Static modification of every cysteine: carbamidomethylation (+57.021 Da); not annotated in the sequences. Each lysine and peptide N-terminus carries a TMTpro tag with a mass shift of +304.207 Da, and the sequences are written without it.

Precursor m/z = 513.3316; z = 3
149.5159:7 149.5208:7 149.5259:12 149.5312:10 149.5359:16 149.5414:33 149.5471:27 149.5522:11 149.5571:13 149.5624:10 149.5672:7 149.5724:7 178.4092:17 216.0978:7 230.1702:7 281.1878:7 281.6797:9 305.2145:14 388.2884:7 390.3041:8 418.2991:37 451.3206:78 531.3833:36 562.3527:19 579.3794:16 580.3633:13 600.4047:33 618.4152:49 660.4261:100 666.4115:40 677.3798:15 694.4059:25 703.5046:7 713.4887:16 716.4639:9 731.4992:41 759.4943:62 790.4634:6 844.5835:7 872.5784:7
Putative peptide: LLEVLSQK
Confidence: very high, 99%
Also possible: none found
Mods: only the fixed ones | Calculated monoisotopic mass: 1536.9736 Da | Error: -0.4 ppm | Matched intensity: 56% | Cleavages seen: 7 of 7 | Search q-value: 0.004 | Precursor neutral mass: 1536.973 Da | Specificity: one end was not made by the enzyme
Marked peaks:
| m/z | ion |
|---|---|
| 216.0978 | internal SQ |
| 281.6797 | y2-NH3++ |
| 305.2145 | intact tag |
| 390.3041 | a1 |
| 418.2991 | b1 |
| 451.3206 | y1 |
| 531.3833 | b2 |
| 562.3527 | y2-NH3 |
| 579.3794 | y2 |
| 660.4261 | b3 |
| 666.4115 | y3 |
| 731.4992 | a4 |
| 759.4943 | b4 |
| 844.5835 | a5 |
| 872.5784 | b5 |

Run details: The specimen is from Homo sapiens. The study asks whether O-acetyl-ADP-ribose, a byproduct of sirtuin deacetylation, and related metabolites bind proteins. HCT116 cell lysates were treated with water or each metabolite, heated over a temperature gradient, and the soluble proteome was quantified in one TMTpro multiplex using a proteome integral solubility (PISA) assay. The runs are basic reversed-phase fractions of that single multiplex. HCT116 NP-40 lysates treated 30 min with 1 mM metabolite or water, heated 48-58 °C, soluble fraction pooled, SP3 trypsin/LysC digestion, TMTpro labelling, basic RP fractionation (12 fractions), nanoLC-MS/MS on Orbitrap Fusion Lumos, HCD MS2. Experimental condition: strain: HCT116; material: cell lysate; extract: soluble fraction after 48-58 °C heat gradient; multiplexed treatments: water control, O-acetyl-ADP-ribose, ADP-ribose, nicotinamide, NAD, AMP (1 mM each). Digestion: trypsin. Fragment spectra were generated by HCD and measured on Orbitrap Fusion Lumos.